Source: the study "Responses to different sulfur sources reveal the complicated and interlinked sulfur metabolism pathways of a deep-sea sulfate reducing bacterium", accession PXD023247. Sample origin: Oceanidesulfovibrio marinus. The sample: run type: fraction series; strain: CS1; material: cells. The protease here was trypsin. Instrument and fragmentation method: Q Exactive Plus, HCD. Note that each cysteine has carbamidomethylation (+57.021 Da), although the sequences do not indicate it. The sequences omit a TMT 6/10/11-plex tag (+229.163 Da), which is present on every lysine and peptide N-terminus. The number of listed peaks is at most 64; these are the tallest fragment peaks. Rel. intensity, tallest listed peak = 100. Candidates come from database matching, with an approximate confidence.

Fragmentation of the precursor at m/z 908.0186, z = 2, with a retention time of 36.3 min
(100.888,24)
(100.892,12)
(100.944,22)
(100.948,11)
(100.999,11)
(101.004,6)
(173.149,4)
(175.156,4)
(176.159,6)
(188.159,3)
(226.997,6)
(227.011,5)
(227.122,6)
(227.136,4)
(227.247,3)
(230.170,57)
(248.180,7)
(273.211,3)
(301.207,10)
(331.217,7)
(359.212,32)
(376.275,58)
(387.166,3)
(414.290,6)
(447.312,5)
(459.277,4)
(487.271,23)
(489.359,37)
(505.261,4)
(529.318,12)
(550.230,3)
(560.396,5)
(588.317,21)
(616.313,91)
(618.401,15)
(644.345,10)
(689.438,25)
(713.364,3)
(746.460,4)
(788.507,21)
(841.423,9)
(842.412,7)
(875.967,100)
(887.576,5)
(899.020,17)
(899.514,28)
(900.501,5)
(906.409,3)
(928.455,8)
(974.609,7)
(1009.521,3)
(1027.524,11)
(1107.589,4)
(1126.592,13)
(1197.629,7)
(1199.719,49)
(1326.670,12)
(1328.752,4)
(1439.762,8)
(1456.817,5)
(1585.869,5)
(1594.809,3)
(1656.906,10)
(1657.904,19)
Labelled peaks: 230.170 = whole tag; 331.217 = a1; 359.212 = b1; 376.275 = y1; 459.277 = a2; 487.271 = b2; 489.359 = y2; 588.317 = a3; 616.313 = b3; 618.401 = y3; 689.438 = y4; 713.364 = b4; 788.507 = y5; 841.423 = b5; 887.576 = y6; 928.455 = b6; 974.609 = y7; 1009.521 = b7-H2O; 1027.524 = b7; 1126.592 = b8; 1197.629 = b9; 1199.719 = y9; 1326.670 = b10; 1328.752 = y10; 1439.762 = b11; 1456.817 = y11
What it could be:
- EQEPQSVVAELK	99%
Modified residues: only the fixed ones
Elemental formula: C74[13C]8H137N17[15N]2O26
Calculated monoisotopic mass: 1814.0191 Da
Mass error: +1.9 ppm
Protein match: maltose alpha-D-glucosyltransferase (treS, A0A6P1ZK20)
Protein positions: 655-666
Taxon: Oceanidesulfovibrio marinus
Order not fixed by the main ion series: none